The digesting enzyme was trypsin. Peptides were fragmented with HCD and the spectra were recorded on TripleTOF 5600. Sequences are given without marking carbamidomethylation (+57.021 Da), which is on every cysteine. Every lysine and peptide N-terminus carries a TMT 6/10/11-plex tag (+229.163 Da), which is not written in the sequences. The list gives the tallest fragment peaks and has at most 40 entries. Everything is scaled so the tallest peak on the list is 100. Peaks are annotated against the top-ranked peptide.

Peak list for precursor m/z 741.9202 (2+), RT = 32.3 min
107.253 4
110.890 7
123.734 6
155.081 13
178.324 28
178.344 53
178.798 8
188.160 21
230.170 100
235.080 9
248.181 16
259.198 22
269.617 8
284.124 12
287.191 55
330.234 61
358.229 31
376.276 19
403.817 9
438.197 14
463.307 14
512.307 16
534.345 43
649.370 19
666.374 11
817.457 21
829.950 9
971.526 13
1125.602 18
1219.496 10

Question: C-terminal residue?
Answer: Lysine, K.

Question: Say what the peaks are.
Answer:
| m/z | ion |
|---|---|
| 376.276 | y1 +K |
| 463.307 | y2 +S |
| 534.345 | y3 +A |
| 649.370 | y4 +D |
| 817.457 | y6 +PA |
| 971.526 | y8 +PG |
| 1125.602 | y10 +PG |
| 287.191 | b1 +G |
| 358.229 | b2 +A |
| 512.307 | b4 +PG |
| 666.374 | b6 +PG |
| 259.198 | a1 |
| 330.234 | a2 |
| 155.081 | internal-PG |
| 284.124 | internal-PAD |
| 438.197 | internal-PGPAD |
| 230.170 | intact tag |

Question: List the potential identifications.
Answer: GAPGPGPADASK
ID confidence: near certain, 99%

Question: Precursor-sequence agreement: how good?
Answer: The error is +1.0 ppm relative to the theoretical m/z of 741.9195.